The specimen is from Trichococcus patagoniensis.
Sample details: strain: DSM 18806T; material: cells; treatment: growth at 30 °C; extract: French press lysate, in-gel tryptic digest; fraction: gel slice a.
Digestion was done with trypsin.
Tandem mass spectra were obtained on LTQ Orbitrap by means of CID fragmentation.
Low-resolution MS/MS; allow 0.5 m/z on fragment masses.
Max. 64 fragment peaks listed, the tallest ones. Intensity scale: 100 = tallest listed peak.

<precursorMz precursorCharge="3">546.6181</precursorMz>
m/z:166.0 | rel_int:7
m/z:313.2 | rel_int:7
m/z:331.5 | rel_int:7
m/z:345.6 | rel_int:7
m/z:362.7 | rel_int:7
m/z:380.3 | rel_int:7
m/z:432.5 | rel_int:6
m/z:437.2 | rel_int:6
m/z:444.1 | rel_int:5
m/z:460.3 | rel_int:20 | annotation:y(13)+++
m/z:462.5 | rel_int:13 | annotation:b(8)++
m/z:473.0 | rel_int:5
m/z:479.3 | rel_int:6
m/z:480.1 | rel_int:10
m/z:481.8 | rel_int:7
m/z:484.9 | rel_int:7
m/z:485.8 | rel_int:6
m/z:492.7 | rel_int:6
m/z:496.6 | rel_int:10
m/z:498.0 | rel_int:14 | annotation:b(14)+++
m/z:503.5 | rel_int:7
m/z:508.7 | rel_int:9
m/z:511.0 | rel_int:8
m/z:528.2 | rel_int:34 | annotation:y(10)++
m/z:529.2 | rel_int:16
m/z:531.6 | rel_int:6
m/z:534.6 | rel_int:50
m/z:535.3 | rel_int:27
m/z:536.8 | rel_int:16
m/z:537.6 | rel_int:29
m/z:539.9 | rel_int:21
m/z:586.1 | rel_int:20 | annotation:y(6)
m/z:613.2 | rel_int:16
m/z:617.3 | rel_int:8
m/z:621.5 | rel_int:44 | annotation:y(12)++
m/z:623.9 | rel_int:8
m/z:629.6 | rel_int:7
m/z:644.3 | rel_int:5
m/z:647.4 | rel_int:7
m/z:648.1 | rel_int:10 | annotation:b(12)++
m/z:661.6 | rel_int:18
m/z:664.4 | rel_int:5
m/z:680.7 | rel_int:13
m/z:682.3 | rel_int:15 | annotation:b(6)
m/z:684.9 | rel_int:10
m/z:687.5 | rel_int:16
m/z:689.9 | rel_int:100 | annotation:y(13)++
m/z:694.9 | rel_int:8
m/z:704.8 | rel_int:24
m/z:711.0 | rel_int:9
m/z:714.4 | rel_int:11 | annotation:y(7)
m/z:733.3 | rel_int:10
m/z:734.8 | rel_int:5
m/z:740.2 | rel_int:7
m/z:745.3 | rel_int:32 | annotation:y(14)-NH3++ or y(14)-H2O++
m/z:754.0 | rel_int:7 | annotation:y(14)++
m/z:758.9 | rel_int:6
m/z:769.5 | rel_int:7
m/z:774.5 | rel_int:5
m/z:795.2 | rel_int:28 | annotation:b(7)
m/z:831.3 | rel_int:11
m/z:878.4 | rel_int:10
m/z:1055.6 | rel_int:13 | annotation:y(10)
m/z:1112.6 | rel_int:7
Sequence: MQHDAVLEKGDAPVK
Probability: 99%
Runners-up: n/a
Mods: none | Molecular formula: C70H116N20O23S | Intensity explained: 40% | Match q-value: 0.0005 | Order taken from the database: D4-A5, G10-A12, P13-V14